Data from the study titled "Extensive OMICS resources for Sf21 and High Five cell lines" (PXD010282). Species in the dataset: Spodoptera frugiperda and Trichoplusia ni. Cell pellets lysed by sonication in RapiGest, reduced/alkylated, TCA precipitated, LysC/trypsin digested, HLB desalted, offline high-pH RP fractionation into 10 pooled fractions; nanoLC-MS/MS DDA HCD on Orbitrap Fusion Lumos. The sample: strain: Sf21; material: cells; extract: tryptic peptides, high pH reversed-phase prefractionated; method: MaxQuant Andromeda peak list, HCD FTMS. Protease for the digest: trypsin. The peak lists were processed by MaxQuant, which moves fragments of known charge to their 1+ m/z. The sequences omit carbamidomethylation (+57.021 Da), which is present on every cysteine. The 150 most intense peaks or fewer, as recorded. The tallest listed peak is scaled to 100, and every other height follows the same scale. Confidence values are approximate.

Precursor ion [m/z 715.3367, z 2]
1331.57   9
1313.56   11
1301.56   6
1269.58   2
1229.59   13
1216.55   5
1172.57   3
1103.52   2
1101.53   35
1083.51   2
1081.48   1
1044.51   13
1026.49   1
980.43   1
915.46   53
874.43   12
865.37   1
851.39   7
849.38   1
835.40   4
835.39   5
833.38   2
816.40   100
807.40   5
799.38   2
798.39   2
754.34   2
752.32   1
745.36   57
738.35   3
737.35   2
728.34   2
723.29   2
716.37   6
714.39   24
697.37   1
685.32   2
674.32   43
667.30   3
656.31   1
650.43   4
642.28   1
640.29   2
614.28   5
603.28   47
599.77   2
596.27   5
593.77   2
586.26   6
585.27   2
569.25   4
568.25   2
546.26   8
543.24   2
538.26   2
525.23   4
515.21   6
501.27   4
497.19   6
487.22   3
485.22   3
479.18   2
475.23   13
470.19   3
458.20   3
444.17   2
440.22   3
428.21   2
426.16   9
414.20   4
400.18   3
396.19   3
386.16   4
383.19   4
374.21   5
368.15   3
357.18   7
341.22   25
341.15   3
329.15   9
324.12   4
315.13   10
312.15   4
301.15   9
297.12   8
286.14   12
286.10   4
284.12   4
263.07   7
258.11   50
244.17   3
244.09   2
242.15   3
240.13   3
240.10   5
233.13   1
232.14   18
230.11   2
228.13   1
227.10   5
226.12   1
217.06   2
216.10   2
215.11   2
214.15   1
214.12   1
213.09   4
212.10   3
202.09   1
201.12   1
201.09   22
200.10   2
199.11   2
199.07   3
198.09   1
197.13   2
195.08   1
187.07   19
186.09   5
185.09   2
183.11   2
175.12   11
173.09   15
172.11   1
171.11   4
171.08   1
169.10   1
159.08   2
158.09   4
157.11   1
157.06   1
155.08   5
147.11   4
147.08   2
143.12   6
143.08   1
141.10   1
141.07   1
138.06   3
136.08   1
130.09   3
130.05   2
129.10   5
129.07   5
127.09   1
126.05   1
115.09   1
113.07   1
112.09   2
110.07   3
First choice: AEGAGEVAAAGAGGEGR (confident, 99%)
Modified residues: none
Formula: C56H92N20O24
Monoisotopic mass: 1428.6593 Da
Mass error: -0.3 ppm
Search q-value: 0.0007
Precursor neutral mass: 1428.659 Da
Peptide ends: one end was not made by the enzyme
Labelled peaks: 175.12 y1+; 232.14 y2+; 475.23 y5+; 546.26 y6+; 603.28 y7+; 674.32 y8+; 745.36 y9+; 816.40 y10+; 915.46 y11+; 1044.51 y12+; 1101.53 y13+; 1172.57 y14+; 1229.59 y15+; 201.09 b2+; 258.11 b3+; 329.15 b4+; 386.16 b5+; 515.21 b6+; 614.28 b7+; 685.32 b8+; 157.11 y1-H2O+; 158.09 y1-NH3+; 215.11 y2-NH3+; 458.20 y5-NH3+; 586.26 y7-NH3+; 656.31 y8-H2O+; 798.39 y10-H2O+; 799.38 y10-NH3+; 1026.49 y12-H2O+; 1083.51 y13-H2O+; 240.10 b3-H2O+; 368.15 b5-H2O+; 497.19 b6-H2O+; 596.27 b7-H2O+; 667.30 b8-H2O+; 738.35 b9-H2O+; 173.09 a2+; 230.11 a3+; 301.15 a4+; 487.22 a6+; 115.09 int AA-CO; 129.07 int GA; 143.08 int AA; 143.12 int VA-CO; 159.08 int EG-CO; 171.11 int VA; 186.09 int GAG; 187.07 int EG; 200.10 int AAG; 214.12 int AAA; 242.15 int VAA; 244.09 int GGE; 286.14 int GEV; 315.13 int EGAG; 357.18 int AGEV; 112.09 immonium R-NH3; 202.09 b2+ 13C